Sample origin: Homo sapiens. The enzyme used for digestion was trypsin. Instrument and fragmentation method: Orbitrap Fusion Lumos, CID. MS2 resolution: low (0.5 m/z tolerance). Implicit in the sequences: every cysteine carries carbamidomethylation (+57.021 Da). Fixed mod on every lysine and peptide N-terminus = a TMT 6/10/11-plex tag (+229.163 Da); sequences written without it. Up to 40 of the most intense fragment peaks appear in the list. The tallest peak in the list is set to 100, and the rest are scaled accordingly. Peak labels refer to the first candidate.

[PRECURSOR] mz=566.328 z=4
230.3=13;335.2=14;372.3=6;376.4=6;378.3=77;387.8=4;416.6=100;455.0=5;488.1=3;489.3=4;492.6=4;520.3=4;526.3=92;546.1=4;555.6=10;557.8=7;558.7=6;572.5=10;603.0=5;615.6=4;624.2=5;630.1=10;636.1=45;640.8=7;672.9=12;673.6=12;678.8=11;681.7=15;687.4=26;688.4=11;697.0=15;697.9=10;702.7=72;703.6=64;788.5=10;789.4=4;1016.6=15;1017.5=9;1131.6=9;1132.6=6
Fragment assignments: [(376.4, "y1"), (416.6, "y6^3"), (455.0, "y7^3"), (492.6, "y8^3"), (526.3, "y9^3"), (572.5, "b3"), (603.0, "y11^3"), (624.2, "y6^2"), (681.7, "y7^2"), (687.4, "b4"), (688.4, "b4 13C"), (788.5, "b5 or y9^2"), (1016.6, "b7"), (1017.5, "b7 13C"), (1131.6, "b8"), (1132.6, "b8 13C")]
Proposed peptides: {"NLDDTIDDEKLRK": "confident"}
Modifications: only the fixed ones; Bonds covered: 8 of 12; Protein's organism: Homo sapiens; Measured neutral mass: 2261.283 Da